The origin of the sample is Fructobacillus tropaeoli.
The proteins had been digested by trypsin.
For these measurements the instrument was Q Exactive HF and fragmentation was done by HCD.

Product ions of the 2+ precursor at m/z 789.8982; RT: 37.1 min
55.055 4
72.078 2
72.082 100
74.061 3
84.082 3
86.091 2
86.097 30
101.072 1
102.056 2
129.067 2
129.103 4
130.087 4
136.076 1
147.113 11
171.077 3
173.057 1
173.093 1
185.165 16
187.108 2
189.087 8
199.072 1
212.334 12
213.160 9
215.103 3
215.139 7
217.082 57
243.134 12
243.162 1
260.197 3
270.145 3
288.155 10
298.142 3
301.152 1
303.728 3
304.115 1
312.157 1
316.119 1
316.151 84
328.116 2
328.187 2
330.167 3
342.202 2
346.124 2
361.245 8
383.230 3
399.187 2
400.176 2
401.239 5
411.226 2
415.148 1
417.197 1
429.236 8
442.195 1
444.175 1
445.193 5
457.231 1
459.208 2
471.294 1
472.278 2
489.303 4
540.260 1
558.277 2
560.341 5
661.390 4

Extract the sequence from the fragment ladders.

The neutral mass of the precursor (m/z 789.8982, 2+) is 1577.782 Da.

y series, C-terminal end first, starting from the mass of water plus a proton (19.018):
y1 147.113: +128.095 = K
y2 260.197: +113.084 = L/I
y3 361.245: +101.048 = T
y4 489.303: +128.058 = Q
y5 560.341: +71.038 = A
y6 661.390: +101.049 = T
Whole peptide (MH+) minus the last y ion: 917.40 = residues not identified by this step

b ladder, read from the N-terminal end, beginning with a proton (1.007):
b2 217.082: +216.075 = tentatively C + L/I, or D + T, or E + S, order unknown
b3 316.151: +99.069 = V
b4 429.236: +113.085 = L/I
b5 558.277: +129.041 = E

Across the two ladders, b 558.277 to the complement of y 661.390: 360.13 = residues not identified by this step

So far the sequence reads [216.075 Da]VLE[360.13 Da]TAQTLK, with masses in place of the unread parts. L stands for leucine or isoleucine, which have the same mass.

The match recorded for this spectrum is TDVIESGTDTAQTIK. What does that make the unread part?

216.075 = TD (calculated 216.075)
360.13 = SGTD (calculated 360.128)
Total: 1577.778 Da calculated, 1577.782 Da from the precursor.

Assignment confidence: secure
Assigned peaks:
mz,ion
147.113,y1
260.197,y2
361.245,y3
489.303,y4
560.341,y5
661.390,y6
217.082,b2
316.151,b3
429.236,b4
558.277,b5
129.103,y1-H2O
130.087,y1-NH3
471.294,y4-H2O
472.278,y4-NH3
199.072,b2-H2O
298.142,b3-H2O
411.226,b4-H2O
74.061,a1
189.087,a2
288.155,a3
401.239,a4
173.093,int. TA
185.165,int. VI-CO
187.108,int. DV-CO
213.160,int. VI
215.103,int. DV
215.139,int. TI
243.134,int. IE
301.152,int. TAQ
312.157,int. IES-H2O
328.187,int. DVI
330.167,int. IES
342.202,int. VIE
457.231,int. DVIE
72.082,V immonium
84.082,K-NH3 immonium
86.097,L/I immonium
101.072,Q immonium
102.056,E immonium